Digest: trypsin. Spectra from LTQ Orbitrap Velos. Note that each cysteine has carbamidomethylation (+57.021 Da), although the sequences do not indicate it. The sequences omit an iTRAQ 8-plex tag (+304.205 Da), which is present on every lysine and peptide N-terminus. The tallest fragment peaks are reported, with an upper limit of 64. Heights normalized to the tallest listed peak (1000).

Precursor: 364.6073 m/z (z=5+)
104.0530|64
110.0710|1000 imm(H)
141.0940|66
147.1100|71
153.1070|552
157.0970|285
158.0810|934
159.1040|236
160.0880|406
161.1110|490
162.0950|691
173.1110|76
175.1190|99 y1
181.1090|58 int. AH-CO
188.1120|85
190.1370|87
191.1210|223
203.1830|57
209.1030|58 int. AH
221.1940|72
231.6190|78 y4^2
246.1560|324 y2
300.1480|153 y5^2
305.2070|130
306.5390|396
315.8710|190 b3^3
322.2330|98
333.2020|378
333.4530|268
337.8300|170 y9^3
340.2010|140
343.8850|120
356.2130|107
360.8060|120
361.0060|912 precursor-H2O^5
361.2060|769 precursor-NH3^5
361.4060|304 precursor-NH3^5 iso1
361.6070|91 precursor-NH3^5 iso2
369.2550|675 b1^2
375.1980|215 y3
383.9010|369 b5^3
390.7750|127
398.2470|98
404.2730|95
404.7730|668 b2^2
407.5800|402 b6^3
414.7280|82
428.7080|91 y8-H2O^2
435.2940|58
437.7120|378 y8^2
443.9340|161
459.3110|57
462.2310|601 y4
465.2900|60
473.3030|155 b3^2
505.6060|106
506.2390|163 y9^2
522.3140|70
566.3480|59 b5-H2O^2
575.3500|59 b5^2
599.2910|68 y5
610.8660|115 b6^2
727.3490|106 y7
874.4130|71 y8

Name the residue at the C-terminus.
Arginine, written R.

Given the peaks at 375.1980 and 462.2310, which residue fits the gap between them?
Spacing 87.0330 -> serine (S), residue mass 87.0320.

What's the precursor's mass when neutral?
That works out to 1818.000 Da: (m/z − 1.00728) × 5.

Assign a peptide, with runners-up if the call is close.
KAHFGAHSEAR [0.99]

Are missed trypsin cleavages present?
Yes, 1: after K1.

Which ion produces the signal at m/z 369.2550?
The ion at m/z 369.2550 is b1^2, corresponding to the first residue (K), charge 2+.

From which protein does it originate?
KOW domain-containing protein (PTTT1_LOCUS48903, A0A8J9TMB3), residues 16 to 26.

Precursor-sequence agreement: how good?
m/z (calc) = 364.6095; error = -6.0 ppm.